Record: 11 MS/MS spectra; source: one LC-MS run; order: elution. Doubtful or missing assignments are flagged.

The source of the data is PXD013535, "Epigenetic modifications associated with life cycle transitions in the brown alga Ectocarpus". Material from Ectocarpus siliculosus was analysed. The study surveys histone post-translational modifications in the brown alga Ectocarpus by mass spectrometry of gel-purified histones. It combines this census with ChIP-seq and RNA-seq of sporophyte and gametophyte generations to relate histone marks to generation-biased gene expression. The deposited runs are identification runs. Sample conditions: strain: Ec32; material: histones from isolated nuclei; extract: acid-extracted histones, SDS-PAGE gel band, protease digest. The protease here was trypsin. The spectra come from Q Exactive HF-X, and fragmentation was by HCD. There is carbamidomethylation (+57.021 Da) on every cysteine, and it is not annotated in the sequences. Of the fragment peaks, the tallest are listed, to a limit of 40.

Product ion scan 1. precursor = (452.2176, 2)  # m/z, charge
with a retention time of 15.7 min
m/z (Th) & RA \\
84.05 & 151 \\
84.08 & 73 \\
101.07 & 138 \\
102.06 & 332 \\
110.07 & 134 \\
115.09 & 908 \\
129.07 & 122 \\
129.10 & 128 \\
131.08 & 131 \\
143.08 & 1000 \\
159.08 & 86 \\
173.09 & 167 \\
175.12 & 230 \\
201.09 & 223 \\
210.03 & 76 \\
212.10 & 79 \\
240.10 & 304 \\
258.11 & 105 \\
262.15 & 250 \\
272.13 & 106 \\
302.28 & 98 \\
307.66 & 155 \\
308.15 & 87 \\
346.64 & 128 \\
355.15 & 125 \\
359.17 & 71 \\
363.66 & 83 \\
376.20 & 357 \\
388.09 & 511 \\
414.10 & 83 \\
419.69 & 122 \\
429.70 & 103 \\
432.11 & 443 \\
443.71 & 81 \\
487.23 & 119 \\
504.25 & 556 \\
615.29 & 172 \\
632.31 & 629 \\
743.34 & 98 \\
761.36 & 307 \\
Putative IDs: {"AAEQQNSR": "99%"}
Matched intensity: 70%
Cleavages seen: 6 of 7
Peaks accounted for: immonium E-H2O 84.05 | immonium Q 101.07 | immonium E 102.06 | a2 115.09 | b2 143.08 | int(AE-CO) 173.09 | y1 175.12 | int(AE) 201.09 | int(EQ-H2O) 240.10 | int(EQ) 258.11 | y2 262.15 | b3 272.13 | y5-H2O^2+ 307.66 | y3-NH3 359.17 | y3 376.20 | y4-NH3 487.23 | y4 504.25 | y5-NH3 615.29 | y5 632.31 | y6-H2O 743.34 | y6 761.36

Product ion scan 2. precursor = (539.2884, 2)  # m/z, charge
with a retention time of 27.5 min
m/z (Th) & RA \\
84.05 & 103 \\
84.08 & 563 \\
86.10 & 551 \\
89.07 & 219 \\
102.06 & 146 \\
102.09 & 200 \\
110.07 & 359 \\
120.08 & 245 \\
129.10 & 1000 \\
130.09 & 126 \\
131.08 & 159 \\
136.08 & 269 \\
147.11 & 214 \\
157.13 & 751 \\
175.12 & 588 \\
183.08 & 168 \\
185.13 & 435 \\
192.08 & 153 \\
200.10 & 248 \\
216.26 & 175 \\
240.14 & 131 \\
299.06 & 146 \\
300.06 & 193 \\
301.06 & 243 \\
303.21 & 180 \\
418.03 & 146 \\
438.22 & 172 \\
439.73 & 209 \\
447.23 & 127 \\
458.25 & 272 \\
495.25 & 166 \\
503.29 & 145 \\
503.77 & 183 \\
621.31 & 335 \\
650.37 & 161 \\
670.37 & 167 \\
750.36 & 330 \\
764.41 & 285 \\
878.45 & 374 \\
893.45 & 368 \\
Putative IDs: {"ALENFEAKR": "99%"}
Matched intensity: 47%
Cleavages seen: 7 of 8
Peaks accounted for: immonium E-H2O 84.05 | immonium K-NH3 84.08 | immonium L/I 86.10 | immonium E 102.06 | immonium F 120.08 | a2 157.13 | y1 175.12 | b2 185.13 | y2 303.21 | y7-H2O^2+ 438.22 | y7^2+ 447.23 | y8-NH3^2+ 495.25 | y4 503.29 | y8^2+ 503.77 | y5 650.37 | y6 764.41 | y7 893.45

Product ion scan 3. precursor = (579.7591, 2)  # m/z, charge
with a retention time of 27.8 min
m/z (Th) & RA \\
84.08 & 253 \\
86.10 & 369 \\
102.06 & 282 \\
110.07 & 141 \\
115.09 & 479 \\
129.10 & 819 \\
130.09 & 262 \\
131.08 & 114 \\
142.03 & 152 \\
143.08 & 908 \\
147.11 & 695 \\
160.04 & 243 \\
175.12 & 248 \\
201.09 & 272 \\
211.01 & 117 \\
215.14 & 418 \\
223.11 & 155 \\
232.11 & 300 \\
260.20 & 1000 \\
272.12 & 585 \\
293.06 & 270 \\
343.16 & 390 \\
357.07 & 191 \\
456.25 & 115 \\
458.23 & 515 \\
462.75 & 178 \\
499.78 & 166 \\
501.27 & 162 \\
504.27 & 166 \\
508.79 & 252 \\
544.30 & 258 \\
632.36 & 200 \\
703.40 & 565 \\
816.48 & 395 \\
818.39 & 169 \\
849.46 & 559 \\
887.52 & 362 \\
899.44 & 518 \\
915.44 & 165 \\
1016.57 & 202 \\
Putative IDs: {"CVDAGHWASR": "60%"}
Peaks accounted for: immonium H 110.07 | y1 175.12 | a2 232.11
Another precursor seems to contribute: AAEALAKEDLK (2+, m/z 579.82): b2 143.08 | y1 147.11 | y2 260.20 | b3 272.12 | b4 343.16 | b5 456.25 | y4 504.27 | y5 632.36 | y6 703.40 | y7 816.48 | y8 887.52 | y9 1016.57

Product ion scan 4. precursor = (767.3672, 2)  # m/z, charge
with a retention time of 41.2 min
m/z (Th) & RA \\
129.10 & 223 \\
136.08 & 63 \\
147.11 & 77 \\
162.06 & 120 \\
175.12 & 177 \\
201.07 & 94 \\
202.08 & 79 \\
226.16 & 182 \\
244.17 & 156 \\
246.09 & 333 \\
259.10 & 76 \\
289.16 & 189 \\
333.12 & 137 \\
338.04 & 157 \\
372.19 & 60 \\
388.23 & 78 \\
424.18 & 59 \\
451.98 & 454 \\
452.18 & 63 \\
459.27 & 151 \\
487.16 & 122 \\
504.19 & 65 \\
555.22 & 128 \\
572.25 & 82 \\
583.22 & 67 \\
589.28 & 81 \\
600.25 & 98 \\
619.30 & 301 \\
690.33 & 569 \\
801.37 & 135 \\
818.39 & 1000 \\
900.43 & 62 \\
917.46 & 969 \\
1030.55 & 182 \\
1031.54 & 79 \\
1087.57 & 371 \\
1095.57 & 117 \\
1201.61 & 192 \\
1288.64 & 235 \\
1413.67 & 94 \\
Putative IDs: {"MNSNGLVQACAVNR": "99%"}
Matched intensity: 71%
Cleavages seen: 12 of 13
Peaks accounted for: y1 175.12 | int(NS) 202.08 | b2 246.09 | int(SNG) 259.10 | y2 289.16 | b3 333.12 | int(SNGL) 372.19 | y3 388.23 | y4 459.27 | b5-NH3 487.16 | b5 504.19 | b6-NH3 600.25 | y5 619.30 | y6 690.33 | y7-NH3 801.37 | y7 818.39 | y8-NH3 900.43 | y8 917.46 | y9 1030.55 | y10 1087.57 | y11 1201.61 | y12 1288.64

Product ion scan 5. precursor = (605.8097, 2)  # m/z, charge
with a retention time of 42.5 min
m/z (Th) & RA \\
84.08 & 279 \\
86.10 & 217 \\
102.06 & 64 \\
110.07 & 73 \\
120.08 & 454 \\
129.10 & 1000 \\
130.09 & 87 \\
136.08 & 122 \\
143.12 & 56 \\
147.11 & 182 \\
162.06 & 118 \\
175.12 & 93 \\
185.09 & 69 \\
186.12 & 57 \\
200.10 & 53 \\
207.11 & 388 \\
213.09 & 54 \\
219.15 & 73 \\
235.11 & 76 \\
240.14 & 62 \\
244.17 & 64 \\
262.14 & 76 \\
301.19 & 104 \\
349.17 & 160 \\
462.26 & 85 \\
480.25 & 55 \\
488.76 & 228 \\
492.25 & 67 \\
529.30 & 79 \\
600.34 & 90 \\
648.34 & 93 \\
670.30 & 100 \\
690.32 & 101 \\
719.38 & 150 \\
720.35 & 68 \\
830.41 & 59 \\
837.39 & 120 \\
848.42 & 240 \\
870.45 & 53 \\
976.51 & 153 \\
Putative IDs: {"SFKEAWLSDK": "99%"}
Matched intensity: 72%
Cleavages seen: 8 of 9
Peaks accounted for: immonium K-NH3 84.08 | immonium L/I 86.10 | immonium E 102.06 | immonium F 120.08 | y1-H2O 129.10 | y1-NH3 130.09 | y1 147.11 | a2 207.11 | b2 235.11 | y2 262.14 | y3 349.17 | y4 462.26 | y8-NH3^2+ 480.25 | y8^2+ 488.76 | b4 492.25 | y5 648.34 | y6 719.38 | y7-H2O 830.41 | y7 848.42 | y8 976.51

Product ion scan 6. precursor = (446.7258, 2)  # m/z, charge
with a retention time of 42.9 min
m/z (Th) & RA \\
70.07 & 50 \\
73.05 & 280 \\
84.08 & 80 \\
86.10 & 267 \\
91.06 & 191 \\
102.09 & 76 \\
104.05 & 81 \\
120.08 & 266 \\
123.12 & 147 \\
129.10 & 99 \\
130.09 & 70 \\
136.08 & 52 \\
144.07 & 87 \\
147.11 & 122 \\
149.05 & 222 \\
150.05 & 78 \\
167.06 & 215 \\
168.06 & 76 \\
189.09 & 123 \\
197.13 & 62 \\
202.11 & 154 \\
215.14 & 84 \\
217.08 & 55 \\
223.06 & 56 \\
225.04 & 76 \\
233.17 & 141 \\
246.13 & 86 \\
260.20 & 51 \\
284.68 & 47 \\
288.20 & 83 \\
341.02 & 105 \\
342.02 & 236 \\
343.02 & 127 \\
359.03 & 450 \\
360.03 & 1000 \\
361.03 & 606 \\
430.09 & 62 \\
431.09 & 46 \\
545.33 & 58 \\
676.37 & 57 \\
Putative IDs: {"DTMEGVLK": "90%"}
Matched intensity: 17%
Cleavages seen: 4 of 7
Peaks accounted for: immonium K-NH3 84.08 | immonium L/I 86.10 | immonium M 104.05 | y1-H2O 129.10 | y1-NH3 130.09 | y1 147.11 | a2 189.09 | b2 217.08 | y2 260.20 | y5 545.33 | y6 676.37

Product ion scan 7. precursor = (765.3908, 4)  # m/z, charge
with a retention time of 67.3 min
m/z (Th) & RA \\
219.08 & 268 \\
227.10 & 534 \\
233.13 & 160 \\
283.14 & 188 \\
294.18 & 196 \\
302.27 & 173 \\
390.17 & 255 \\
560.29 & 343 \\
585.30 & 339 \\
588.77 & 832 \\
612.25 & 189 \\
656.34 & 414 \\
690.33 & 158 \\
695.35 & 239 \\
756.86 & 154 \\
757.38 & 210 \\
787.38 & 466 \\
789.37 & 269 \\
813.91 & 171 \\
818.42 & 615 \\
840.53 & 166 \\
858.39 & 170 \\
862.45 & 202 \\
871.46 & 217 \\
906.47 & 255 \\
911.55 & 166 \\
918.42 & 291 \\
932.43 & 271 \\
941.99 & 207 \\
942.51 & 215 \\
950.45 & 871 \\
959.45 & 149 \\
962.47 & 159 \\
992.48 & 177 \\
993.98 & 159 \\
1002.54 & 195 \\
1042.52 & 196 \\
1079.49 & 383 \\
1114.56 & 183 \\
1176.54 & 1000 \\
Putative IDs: {"SMVKNPETNLKLINTGAAPEYMAYQFK": "90%"}
Matched intensity: 53%
Cleavages seen: 10 of 26
Peaks accounted for: b2 219.08 | int(PE) 227.10 | y2 294.18 | int(PEY) 390.17 | b5 560.29 | y4 585.30 | y9^2+ 588.77 | y5 656.34 | y6 787.38 | b16-NH3^2+ 862.45 | y7 950.45 | y8 1079.49 | b10 1114.56 | y9 1176.54

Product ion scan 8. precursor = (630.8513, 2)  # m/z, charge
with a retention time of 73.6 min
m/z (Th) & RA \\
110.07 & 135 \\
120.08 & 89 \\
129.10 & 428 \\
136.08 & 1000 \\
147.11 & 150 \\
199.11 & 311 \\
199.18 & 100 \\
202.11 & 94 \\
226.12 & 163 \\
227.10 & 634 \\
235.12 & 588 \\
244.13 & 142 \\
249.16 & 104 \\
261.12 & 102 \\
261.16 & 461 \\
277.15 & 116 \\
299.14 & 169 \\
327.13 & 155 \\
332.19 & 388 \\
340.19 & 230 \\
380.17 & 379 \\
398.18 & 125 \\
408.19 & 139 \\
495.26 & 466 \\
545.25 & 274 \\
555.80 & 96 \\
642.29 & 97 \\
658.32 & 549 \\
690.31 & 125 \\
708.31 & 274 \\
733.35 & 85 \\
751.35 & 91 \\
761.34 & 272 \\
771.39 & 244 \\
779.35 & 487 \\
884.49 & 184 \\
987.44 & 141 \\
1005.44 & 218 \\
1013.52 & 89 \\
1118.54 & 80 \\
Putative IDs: {"TGTTEWLLLAR": "60%", "EARRMLGAAGTK": "15%"}
Peaks accounted for (first sequence): -
Another precursor seems to contribute: HPYFYAPELLYYANK (3+, m/z 630.31): y1 147.11 | b2 235.12 | y2 261.16 | y3 332.19 | y4 495.26 | b4 545.25 | y5 658.32 | b5 708.31 | b6 779.35 | y7 884.49 | b8 1005.44 | y8 1013.52 | b9 1118.54

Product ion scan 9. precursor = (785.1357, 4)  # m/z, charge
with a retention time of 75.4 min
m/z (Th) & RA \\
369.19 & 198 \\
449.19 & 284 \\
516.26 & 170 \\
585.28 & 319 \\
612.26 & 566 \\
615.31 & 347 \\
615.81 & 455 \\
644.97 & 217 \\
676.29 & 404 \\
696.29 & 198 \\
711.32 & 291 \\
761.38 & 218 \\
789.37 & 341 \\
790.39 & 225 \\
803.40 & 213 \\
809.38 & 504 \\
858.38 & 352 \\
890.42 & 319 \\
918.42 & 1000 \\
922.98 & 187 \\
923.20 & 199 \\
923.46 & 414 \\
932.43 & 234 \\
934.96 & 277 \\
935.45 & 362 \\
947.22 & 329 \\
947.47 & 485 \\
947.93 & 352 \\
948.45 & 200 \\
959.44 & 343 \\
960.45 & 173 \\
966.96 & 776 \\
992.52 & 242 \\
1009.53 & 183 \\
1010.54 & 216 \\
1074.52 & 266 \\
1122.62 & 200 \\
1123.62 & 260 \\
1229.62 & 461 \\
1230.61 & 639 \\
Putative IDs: {"DIDTHNLPVSLPTEATTNREELM[Oxidation]SYFK": "60%"}
Peaks accounted for: y16^3+ 644.97 | b6 696.29 | y13^2+ 803.40 | b7 809.38 | y15^2+ 918.42 | b18^2+ 960.45 | y16^2+ 966.96 | b10-H2O 1074.52

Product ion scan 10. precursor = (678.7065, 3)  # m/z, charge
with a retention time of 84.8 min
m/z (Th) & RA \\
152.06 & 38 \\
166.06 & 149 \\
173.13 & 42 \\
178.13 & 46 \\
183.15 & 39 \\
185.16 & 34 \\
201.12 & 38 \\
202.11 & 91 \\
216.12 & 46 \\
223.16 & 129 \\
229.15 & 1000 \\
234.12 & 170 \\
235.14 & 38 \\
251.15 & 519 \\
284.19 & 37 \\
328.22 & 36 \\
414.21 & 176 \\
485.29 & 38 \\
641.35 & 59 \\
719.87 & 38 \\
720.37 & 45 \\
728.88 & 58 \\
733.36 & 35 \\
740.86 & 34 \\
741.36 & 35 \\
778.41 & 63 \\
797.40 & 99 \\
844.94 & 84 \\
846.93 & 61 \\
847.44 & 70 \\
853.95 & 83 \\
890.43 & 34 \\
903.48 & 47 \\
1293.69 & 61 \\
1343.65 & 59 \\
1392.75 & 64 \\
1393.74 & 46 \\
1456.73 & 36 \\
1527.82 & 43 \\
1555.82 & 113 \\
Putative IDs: {"LHYVEEIDRYFKLVPL": "90%"}
Matched intensity: 56%
Cleavages seen: 6 of 15
Peaks accounted for: a2 223.16 | y2 229.15 | b2 251.15 | y3 328.22 | b3 414.21 | b11^2+ 733.36 | b12^2+ 797.40 | b13-H2O^2+ 844.94 | b13^2+ 853.95 | b14^2+ 903.48

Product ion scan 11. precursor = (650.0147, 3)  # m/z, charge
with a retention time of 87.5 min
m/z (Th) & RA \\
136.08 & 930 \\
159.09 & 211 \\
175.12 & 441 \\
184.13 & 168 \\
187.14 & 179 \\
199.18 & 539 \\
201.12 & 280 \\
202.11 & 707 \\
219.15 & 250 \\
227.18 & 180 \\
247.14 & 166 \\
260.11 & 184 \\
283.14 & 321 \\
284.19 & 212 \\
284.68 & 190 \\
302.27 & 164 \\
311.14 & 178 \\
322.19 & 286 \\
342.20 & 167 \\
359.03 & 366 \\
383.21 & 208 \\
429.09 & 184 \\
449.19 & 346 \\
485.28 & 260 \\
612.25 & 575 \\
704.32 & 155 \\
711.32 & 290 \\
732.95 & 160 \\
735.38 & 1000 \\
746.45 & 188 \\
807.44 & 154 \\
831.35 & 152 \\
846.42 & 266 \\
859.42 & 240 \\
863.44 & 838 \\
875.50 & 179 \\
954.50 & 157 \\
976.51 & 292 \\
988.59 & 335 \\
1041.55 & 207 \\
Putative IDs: {"VFGQAEGLGLLQGNLEFR": "90%"}
Matched intensity: 32%
Cleavages seen: 7 of 17
Peaks accounted for: y1 175.12 | a2 219.15 | b2 247.14 | y2 322.19 | y6 735.38 | y7-NH3 846.42 | b9 859.42 | y7 863.44 | b10-H2O 954.50 | y8 976.51